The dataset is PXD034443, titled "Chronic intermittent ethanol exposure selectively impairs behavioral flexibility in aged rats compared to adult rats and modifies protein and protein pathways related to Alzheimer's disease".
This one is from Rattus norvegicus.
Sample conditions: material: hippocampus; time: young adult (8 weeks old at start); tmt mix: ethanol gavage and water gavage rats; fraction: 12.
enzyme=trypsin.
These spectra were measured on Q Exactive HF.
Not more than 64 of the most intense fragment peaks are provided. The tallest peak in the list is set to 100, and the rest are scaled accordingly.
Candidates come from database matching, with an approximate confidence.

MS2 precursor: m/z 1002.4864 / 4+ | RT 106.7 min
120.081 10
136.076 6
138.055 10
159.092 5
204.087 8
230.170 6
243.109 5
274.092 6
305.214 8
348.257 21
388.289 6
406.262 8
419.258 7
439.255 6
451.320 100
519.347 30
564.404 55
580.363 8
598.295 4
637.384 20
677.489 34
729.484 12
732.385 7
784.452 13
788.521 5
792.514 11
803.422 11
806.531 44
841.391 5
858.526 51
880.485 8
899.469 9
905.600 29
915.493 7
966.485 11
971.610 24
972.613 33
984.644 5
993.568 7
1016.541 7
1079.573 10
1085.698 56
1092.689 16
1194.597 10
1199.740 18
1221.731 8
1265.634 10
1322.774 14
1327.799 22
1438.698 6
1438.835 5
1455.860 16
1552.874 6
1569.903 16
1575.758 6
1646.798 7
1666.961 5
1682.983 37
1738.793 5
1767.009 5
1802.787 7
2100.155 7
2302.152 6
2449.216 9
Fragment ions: 451.32: y1, 580.36: y2, 637.38: y3, 784.45: y4, 915.49: y5, 1016.54: y6, 419.26: b1, 732.39: b4, 803.42: b5, 966.49: b6, 1079.57: b7, 1194.60: b8, 1265.63: b9, 1802.79: b13, 1738.79: b13-CH4SO, 120.08: imm F, 136.08: imm Y, 305.21: whole tag
Candidates: {"[+304.2071]-NPTDAYLDAM[+15.9949]M[+15.9949]NEAPGPINFTMFLTMFGEK[+304.2071]": "tentative, 60%", "[+304.2071]-NPTDAYLDAMM[+15.9949]NEAPGPINFTM[+15.9949]FLTMFGEK[+304.2071]": "doubtful, 15%", "[+304.2071]-NPTDAYLDAM[+15.9949]MNEAPGPINFTM[+15.9949]FLTMFGEK[+304.2071]": "doubtful, 15%"}